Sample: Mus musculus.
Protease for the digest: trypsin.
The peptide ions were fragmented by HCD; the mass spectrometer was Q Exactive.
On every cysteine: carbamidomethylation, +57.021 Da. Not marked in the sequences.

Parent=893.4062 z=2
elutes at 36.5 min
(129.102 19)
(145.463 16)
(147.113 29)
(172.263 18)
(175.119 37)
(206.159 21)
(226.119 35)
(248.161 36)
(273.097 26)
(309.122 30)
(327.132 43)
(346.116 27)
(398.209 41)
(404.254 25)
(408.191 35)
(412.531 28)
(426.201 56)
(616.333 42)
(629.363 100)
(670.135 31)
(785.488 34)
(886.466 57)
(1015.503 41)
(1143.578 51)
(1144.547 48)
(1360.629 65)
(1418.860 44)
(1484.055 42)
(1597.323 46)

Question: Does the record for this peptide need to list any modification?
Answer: Yes, this peptide has cyclisation to pyroglutamate on the N-terminus.

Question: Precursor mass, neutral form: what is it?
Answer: That works out to 1784.798 Da: (m/z − 1.00728) × 2.

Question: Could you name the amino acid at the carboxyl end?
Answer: Lysine, K.

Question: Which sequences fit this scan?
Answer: (pyro)-QNTVGCGAEGAEPQGVTK
Confidence: 0.99
Lower-ranked matches: n/a

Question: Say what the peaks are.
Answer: y1-18 (129.102) | y1 (147.113) | int. PQ (226.119) | y2 (248.161) | b3-18 (309.122) | b3 (327.132) | a4 (398.209) | y4 (404.254) | b4-18 (408.191) | b4 (426.201) | y6 (629.363) | y9 (886.466) | y10 (1015.503) | y12 (1143.578) | y14 (1360.629)

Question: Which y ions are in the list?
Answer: y1, y2, y4, y6, y9, y10, y12 and y14.